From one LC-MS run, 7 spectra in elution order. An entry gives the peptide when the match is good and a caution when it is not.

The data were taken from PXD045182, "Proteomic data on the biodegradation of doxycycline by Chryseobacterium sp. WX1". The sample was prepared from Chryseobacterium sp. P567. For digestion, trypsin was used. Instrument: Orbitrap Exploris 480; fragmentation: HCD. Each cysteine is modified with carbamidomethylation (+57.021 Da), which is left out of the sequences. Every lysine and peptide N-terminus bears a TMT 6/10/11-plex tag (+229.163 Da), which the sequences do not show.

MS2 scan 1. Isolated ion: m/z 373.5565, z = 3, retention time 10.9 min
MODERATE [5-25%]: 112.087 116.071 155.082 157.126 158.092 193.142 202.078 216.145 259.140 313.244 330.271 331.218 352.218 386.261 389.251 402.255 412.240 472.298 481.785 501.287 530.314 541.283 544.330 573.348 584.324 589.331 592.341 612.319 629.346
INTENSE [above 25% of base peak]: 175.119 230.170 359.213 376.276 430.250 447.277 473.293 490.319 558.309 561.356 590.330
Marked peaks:
- 376.276: y1
- 490.319: y2
- 561.356: y3
- 430.250: b2
- 501.287: b3
- 558.309: b4
- 629.346: b5
- 544.330: y3-NH3
- 412.240: b2-H2O
- 402.255: a2
- 473.293: a3
- 530.314: a4
- 230.170: whole tag
Interpretation: AEAGANK (80%)

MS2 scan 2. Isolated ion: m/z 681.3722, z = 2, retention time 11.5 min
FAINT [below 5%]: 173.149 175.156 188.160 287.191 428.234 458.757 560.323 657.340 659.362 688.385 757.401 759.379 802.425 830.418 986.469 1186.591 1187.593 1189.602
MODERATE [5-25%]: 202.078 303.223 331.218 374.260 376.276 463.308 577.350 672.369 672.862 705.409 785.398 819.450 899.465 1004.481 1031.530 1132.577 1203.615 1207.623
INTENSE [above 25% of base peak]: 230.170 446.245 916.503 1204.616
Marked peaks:
- 376.276: y1
- 463.308: y2
- 577.350: y3
- 705.409: y4
- 819.450: y5
- 916.503: y6
- 458.757: y6++
- 1031.530: y7
- 331.218: b1
- 446.245: b2
- 657.340: b4
- 785.398: b5
- 986.469: b7
- 560.323: y3-NH3
- 688.385: y4-NH3
- 802.425: y5-NH3
- 428.234: b2-H2O
- 303.223: a1
- 757.401: a5
- 672.369: prec-H2O++
- 672.862: prec-NH3++
- 230.170: whole tag
Interpretation: TDPNQNSK (98%)
PTMs: only the fixed ones | Chemical formula: C51[13C]8H98N14[15N]2O20 | Precursor error: -4.0 ppm | Share of listed intensity explained: 73% | Cleavages seen: 7 of 7

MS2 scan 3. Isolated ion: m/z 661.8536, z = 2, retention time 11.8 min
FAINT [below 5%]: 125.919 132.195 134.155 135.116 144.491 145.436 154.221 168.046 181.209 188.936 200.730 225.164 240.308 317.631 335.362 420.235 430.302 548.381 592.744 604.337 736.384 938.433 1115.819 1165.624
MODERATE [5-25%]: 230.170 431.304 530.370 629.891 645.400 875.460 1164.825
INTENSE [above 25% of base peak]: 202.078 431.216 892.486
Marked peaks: no ion series assigned
Interpretation: none found

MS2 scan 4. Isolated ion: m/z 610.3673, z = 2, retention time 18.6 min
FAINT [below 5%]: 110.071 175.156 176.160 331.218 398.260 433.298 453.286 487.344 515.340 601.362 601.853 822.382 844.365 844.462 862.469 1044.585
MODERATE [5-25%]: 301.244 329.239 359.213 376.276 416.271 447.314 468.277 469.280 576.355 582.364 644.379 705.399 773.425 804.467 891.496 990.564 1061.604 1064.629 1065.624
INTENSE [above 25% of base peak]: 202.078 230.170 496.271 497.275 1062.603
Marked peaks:
- 376.276: y1
- 447.314: y2
- 576.355: y3
- 705.399: y4
- 804.467: y5
- 891.496: y6
- 329.239: b1
- 416.271: b2
- 515.340: b3
- 644.379: b4
- 773.425: b5
- 844.462: b6
- 398.260: b2-H2O
- 301.244: a1
- 487.344: a3
- 601.362: prec-H2O++
- 601.853: prec-NH3++
- 230.170: whole tag
Interpretation: VSVEEAK (95%)
PTMs: only the fixed ones | Chemical formula: C48[13C]8H96N10[15N]2O17 | Precursor error: -2.0 ppm | Share of listed intensity explained: 33% | Cleavages seen: 6 of 6

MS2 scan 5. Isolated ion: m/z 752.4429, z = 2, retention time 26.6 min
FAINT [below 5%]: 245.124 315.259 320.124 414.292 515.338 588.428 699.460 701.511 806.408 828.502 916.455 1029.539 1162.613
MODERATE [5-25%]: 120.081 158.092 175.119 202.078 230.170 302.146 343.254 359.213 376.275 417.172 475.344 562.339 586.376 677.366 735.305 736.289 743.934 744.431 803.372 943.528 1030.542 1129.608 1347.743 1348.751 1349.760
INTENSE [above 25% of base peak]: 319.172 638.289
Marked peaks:
- 376.275: y1
- 475.344: y2
- 588.428: y3
- 701.511: y4
- 359.213: b1
- 803.372: b5
- 916.455: b6
- 1029.539: b7
- 743.934: prec-NH3++
- 230.170: whole tag
- 744.431: prec-NH3++ iso1
Interpretation: ESQNDILVK (90%)
PTMs: only the fixed ones | Chemical formula: C60[13C]8H116N14[15N]2O21 | Precursor error: +0.2 ppm | Share of listed intensity explained: 18% | Cleavages seen: 5 of 8

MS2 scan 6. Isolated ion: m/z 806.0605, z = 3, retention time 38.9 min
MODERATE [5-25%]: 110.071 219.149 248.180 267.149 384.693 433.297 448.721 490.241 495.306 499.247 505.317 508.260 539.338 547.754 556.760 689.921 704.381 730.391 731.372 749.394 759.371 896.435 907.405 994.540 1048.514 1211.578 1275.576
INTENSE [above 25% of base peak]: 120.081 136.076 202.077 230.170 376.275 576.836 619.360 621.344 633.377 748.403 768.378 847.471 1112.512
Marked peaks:
- 376.275: y1
- 505.317: y2
- 619.360: y3
- 748.403: y4
- 847.471: y5
- 994.540: y6
- 508.260: b2
- 621.344: b3
- 768.378: b4
- 896.435: b5
- 1112.512: b7
- 1275.576: b8
- 730.391: y4-H2O
- 731.372: y4-NH3
- 704.381: b4-CH4SO
- 1048.514: b7-CH4SO
- 1211.578: b8-CH4SO
- 120.081: immonium F
- 136.076: immonium Y
- 230.170: whole tag
Interpretation: DYIM[+15.9949]QTDYFFVENEK (99%)
PTMs: oxidation on M4 | Chemical formula: C105[13C]8H164N20[15N]2O34S | Precursor error: -4.7 ppm | Share of listed intensity explained: 70% | Cleavages seen: 12 of 14

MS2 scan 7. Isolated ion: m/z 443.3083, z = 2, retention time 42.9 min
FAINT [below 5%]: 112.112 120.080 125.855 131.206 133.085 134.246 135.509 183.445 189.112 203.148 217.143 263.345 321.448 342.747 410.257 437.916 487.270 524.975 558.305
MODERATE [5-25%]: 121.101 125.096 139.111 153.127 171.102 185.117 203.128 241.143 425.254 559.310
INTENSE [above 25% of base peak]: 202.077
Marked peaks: no ion series assigned
Interpretation: not identified